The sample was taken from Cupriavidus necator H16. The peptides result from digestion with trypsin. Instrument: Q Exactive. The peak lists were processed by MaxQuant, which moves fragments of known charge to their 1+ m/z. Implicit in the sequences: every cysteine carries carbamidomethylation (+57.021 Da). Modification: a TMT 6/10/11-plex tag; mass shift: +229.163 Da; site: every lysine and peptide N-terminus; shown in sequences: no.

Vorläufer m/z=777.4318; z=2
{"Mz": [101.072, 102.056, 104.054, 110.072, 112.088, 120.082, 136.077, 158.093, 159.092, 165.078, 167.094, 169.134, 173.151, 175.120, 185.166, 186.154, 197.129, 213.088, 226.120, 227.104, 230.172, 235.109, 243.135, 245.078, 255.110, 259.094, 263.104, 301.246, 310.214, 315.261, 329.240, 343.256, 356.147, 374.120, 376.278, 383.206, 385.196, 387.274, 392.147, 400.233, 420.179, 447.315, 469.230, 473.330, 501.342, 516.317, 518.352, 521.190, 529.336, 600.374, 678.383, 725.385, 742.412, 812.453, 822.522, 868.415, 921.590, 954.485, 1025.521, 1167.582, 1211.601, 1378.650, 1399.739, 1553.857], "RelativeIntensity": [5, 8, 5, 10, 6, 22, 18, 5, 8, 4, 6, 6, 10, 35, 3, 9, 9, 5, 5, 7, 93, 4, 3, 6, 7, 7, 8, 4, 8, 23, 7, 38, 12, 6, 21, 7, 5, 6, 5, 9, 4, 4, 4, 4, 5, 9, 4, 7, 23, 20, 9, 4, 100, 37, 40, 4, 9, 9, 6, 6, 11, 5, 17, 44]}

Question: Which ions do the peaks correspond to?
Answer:
175.120 → y1
387.274 → y3
516.317 → y4
742.412 → y6
954.485 → y8
1025.521 → y9
1211.601 → y10
343.256 → b1
529.336 → b2
600.374 → b3
812.453 → b5
1167.582 → b8
158.093 → y1-NH3
725.385 → y6-NH3
469.230 → y8-NH3++
315.261 → a1
501.342 → a2
1553.857 → precursor
213.088 → internal-PD
227.104 → internal-PE
243.135 → internal-EI
259.094 → internal-EE
356.147 → internal-PEE
102.056 → Imm-E
112.088 → Imm-R-NH3
159.092 → Imm-W
230.172 → whole tag

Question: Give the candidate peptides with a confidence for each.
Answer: LWAPDPEEIVR [secure]

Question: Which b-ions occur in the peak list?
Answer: b1, b2, b3, b5 and b8.

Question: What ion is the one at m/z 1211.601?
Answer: m/z 1211.601: y10, the last 10 residues (WAPDPEEIVR), charge 1+.

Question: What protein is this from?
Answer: Flavonol reductase/cinnamoyl-CoA reductase (H16_B2168, Q0JZ74), residues 81 to 91.